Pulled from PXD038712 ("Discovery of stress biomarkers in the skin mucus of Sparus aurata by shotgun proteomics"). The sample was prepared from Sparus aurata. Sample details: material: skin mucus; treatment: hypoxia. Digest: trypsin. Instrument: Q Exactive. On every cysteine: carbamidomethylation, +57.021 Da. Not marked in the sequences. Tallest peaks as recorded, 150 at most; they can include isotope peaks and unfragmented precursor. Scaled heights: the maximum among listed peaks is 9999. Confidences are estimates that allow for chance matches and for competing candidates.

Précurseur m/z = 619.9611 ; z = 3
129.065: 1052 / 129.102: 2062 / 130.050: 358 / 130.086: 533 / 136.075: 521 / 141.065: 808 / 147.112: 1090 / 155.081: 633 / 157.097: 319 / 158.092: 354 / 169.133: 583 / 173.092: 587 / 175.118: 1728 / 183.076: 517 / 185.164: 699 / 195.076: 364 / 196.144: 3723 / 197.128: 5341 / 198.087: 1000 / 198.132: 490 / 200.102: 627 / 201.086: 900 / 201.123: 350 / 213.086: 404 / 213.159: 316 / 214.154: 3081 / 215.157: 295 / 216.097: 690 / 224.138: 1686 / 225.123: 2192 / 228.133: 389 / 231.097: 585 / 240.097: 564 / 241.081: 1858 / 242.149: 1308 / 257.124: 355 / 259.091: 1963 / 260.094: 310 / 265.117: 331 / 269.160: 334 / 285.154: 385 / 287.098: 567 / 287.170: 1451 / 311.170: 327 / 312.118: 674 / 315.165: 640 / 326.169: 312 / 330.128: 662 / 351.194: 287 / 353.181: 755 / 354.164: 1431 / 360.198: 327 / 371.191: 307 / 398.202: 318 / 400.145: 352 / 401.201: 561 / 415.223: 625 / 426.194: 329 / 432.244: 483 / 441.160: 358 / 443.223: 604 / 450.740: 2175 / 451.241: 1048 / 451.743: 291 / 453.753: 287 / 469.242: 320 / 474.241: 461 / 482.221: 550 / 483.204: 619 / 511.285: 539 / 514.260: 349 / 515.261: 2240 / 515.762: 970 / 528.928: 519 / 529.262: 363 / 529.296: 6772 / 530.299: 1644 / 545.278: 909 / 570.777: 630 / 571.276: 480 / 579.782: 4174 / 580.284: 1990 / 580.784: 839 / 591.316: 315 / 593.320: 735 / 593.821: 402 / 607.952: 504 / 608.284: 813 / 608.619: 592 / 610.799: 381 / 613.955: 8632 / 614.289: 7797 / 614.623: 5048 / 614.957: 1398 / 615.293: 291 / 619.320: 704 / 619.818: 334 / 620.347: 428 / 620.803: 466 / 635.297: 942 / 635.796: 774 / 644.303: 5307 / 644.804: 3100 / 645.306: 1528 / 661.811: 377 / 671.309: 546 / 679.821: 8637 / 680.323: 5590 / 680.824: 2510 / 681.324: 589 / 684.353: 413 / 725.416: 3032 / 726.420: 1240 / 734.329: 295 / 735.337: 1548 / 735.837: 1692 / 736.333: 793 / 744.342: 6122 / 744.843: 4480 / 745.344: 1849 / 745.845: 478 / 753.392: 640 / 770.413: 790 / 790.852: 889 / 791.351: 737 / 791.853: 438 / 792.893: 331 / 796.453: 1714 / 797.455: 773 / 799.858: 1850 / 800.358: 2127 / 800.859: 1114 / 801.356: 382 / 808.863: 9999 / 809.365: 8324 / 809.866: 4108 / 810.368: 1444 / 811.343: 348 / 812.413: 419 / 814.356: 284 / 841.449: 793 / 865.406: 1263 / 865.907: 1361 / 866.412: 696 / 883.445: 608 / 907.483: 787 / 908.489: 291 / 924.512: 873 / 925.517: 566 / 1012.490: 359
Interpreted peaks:
mz,ion
175.118,y(1)
360.198,y(3)
474.241,y(4)
545.278,y(5)
351.194,y(6)(2+)
415.223,y(7)(2+)
450.740,y(8)(2+)
515.261,y(9)(2+)
579.782,y(10)(2+)
644.303,y(11)(2+)
679.821,y(12)(2+)
744.342,y(13)(2+)
808.863,y(14)(2+)
865.406,y(15)(2+)
242.149,b(2)
371.191,b(3)
158.092,y(1)-17
684.353,y(6)-17
812.413,y(7)-17
883.445,y(8)-17
1012.490,y(9)-17
570.777,y(10)-18(2+)
635.297,y(11)-18(2+)
671.309,y(12)-17(2+)
735.337,y(13)-18(2+)
799.858,y(14)-18(2+)
800.358,y(14)-17(2+)
224.138,b(2)-18
225.123,b(2)-17
353.181,b(3)-18
354.164,b(3)-17
482.221,b(4)-18
483.204,b(4)-17
811.343,b(7)-18
214.154,a(2)
613.955,prec-18(3+)
173.092,int(EA-28)
183.076,int(EA-18)
200.102,int(AQ)
201.086,int(EA)
231.097,int(EE-28)
241.081,int(EE-18)
257.124,int(ANA)
259.091,int(EE)
312.118,int(EEA-18)
330.128,int(EEA)
215.157,a(2) M+1
260.094,int(EE) M+1
451.241,y(8)(2+) M+1
451.743,y(8)(2+) M+2
515.762,y(9)(2+) M+1
571.276,y(10)-18(2+) M+1
580.284,y(10)(2+) M+1
580.784,y(10)(2+) M+2
614.289,prec-18(3+) M+1
614.623,prec-18(3+) M+2
614.957,prec-18(3+) M+3
635.796,y(11)-18(2+) M+1
644.804,y(11)(2+) M+1
645.306,y(11)(2+) M+2
680.323,y(12)(2+) M+1
680.824,y(12)(2+) M+2
681.324,y(12)(2+) M+3
735.837,y(13)-18(2+) M+1
736.333,y(13)-18(2+) M+2
744.843,y(13)(2+) M+1
745.344,y(13)(2+) M+2
745.845,y(13)(2+) M+3
800.859,y(14)-17(2+) M+1
801.356,y(14)-17(2+) M+2
809.365,y(14)(2+) M+1
809.866,y(14)(2+) M+2
810.368,y(14)(2+) M+3
865.907,y(15)(2+) M+1
866.412,y(15)(2+) M+2
Candidate sequences:
* QLEEAEEEAQRANANR: 0.99
Elemental formula: C73H120N26O31
Bonds covered: 14 of 15
Source protein: Myosin-9 (MYH9, A0A671YF00)
Protein positions: 1892-1907
Measured neutral mass: 1856.861 Da
Another precursor seems to contribute: ASGVQAPVPPSTK (2+), giving y(1) 147.112, b(3) 216.097, b(4) 315.165, y(4) 432.244, b(5) 443.223, b(6) 514.260, y(5) 529.296, y(7) 725.416, y(8) 796.453, y(9) 924.512